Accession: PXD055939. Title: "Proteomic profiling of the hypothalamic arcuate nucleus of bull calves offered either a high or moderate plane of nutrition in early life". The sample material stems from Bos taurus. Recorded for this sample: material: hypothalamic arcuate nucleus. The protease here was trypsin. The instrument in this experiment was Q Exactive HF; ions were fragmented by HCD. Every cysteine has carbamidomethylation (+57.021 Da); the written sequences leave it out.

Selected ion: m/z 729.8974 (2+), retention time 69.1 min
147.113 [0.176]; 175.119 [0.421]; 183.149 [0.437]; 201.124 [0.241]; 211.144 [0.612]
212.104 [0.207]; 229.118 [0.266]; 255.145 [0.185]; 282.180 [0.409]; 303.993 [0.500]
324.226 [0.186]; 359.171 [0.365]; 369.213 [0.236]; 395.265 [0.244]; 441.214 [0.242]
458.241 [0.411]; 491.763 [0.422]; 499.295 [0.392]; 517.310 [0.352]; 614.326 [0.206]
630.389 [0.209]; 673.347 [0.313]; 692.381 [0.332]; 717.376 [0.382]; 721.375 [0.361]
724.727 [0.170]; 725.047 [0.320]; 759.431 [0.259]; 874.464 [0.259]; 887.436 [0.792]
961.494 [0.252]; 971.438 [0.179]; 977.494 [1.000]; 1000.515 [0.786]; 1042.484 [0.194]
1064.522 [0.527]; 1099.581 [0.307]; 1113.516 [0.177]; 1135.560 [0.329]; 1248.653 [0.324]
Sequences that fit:
1) LPLASPYPLEGSSK, 0.99
Modified residues: none
Error: +2.5 ppm
Intensity explained: 40%
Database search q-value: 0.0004
From protein: Calmodulin regulated spectrin associated protein family member 3 (CAMSAP3, E1BPZ9)
Stretches of unproven order: P6-Y7, P8-S13
Labelled peaks: y(1) 147.113; y(7) 717.376; y(9) 977.494; y(10) 1064.522; y(11) 1135.560; y(12) 1248.653; y(13)++ 673.347; b(2) 211.144; b(3) 324.226; b(4) 395.265; a(2) 183.149; precursor-NH3++ 721.375; internal PLA 282.180; internal PLAS 369.213